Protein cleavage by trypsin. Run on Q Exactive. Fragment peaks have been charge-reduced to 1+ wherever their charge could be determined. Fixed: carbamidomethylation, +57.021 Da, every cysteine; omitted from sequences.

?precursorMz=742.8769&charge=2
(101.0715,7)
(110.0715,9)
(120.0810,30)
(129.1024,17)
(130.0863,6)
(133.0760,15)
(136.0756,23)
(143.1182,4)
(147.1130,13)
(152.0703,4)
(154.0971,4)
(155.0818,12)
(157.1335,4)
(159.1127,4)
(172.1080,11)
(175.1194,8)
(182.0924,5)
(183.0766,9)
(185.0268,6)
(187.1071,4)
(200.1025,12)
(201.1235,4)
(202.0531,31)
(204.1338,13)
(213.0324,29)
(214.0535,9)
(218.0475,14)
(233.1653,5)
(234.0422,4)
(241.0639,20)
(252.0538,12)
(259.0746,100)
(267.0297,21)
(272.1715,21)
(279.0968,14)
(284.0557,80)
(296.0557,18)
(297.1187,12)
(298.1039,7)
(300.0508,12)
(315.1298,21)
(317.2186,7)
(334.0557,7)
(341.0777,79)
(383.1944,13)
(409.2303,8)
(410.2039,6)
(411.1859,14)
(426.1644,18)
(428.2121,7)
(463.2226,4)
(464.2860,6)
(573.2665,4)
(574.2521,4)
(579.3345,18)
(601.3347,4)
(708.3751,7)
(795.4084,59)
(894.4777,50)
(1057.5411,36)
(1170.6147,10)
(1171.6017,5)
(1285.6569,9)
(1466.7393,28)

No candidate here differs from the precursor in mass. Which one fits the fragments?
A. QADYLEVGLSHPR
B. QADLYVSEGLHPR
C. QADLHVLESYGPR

It is B, QADLYVSEGLHPR. Looking at matched b and y ions, we get 8 for A, 13 for B and 8 for C.

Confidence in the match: near certain
Assigned peaks: y(1) (175.1194), y(2) (272.1715), y(3) (409.2303), y(5) (579.3345), y(6) (708.3751), y(7) (795.4084), y(8) (894.4777), y(9) (1057.5411), y(10) (1170.6147), y(11) (1285.6569), b(2) (200.1025), b(3) (315.1298), b(4) (428.2121), b(2)-H2O (182.0924), b(2)-NH3 (183.0766), b(3)-H2O (297.1187), b(3)-NH3 (298.1039), b(4)-H2O (410.2039), b(4)-NH3 (411.1859), b(5)-H2O (573.2665), b(5)-NH3 (574.2521), a(1) (101.0715), a(2) (172.1080), imm(H) (110.0715), imm(Y) (136.0756)